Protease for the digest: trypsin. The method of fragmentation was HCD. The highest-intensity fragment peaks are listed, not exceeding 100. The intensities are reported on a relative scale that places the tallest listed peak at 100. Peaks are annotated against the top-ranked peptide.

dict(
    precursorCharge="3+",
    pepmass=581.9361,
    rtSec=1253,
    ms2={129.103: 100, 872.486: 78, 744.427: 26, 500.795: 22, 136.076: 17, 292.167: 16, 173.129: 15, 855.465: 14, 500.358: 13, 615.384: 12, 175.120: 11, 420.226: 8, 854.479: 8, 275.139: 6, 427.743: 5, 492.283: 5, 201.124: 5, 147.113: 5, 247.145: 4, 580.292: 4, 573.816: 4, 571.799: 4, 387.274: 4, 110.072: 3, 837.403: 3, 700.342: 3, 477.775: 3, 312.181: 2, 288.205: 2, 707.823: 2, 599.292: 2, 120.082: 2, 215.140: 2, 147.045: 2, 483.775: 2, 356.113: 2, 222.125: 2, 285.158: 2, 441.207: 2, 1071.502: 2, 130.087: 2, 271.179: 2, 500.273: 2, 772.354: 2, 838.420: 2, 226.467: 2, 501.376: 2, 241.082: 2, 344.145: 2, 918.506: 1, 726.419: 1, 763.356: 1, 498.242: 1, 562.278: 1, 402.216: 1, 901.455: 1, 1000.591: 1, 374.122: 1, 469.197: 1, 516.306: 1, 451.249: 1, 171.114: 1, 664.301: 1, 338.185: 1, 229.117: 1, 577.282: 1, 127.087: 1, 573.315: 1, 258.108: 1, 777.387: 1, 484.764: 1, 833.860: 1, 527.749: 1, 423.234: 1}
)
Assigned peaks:
110.072: imm(H)
136.076: imm(Y)
173.129: a2
175.120: y1
201.124: b2
312.181: y2
498.242: y4
577.282: y10-NH3 2+
599.292: y5
700.342: y6
707.823: y12 2+
772.354: y13 2+
837.403: y7
1071.502: y9
Peptide: SLEEDVAYHTTGEHR
Chance of being right: 99%
Modifications: none
Elemental formula: C73H110N22O28
Mass error: +0.3 ppm
Bonds covered: 9 of 14
Order not fixed by the main ion series: S1-L2, E4-V6, A7-Y8, G12-E13